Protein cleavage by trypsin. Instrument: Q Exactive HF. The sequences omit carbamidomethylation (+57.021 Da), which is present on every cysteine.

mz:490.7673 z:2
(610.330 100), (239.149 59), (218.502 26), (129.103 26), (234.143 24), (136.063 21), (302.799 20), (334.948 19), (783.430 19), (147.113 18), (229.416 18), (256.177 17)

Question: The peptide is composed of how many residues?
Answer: 9 residues long.

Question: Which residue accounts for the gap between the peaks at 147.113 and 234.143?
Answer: The match is serine (S): gap 87.030, residue mass 87.032.

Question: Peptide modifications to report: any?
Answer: No modification to report.

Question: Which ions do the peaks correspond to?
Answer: {"y1-H2O+": 129.103, "y1+": 147.113, "y2+": 234.143, "b2-NH3+": 239.149, "b2+": 256.177, "b6+": 610.330}

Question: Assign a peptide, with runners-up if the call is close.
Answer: VRPAADHSK
Conf.: 0.99

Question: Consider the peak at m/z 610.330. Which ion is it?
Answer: The identity of the m/z 610.330 peak is b6+: the first 6 residues (VRPAAD), charge 1+.

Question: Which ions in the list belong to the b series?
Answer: b2 and b6.

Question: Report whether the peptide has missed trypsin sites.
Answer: No site was missed.

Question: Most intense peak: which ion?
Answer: m/z 610.330, ion b6+, the first 6 residues (VRPAAD), charge 1+.